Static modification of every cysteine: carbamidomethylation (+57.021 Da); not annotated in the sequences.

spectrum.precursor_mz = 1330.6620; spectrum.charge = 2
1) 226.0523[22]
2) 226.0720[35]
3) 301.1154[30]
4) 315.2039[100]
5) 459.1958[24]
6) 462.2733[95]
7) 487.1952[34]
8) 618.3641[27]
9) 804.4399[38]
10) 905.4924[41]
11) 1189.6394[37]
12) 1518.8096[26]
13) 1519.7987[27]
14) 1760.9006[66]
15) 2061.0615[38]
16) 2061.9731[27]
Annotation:
315.2039: y3
462.2733: y4
618.3641: y6
804.4399: y7
905.4924: y8
1189.6394: y11
1518.8096: y14
1760.9006: y16
2061.0615: y19
301.1154: b3
487.1952: b4
Peptide: EGNWISNVNQTDINAVTWGVFPAK 90%
PTMs: none
Precursor error: +2.4 ppm
Matched intensity: 80%
Cleavages seen: 11 of 23
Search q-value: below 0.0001
Stretches of unproven order: E1-N3, S6-V8, N9-Q10, T11-I13, N14-V16, G19-V20, P22-K24

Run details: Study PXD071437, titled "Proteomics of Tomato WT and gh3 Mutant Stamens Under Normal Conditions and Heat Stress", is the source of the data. The sample derives from Solanum lycopersicum. Experimental condition: strain: Micro-Tom; material: stamens from 10 mm floral buds. The protease here was trypsin. Tandem mass spectra were obtained on Q Exactive.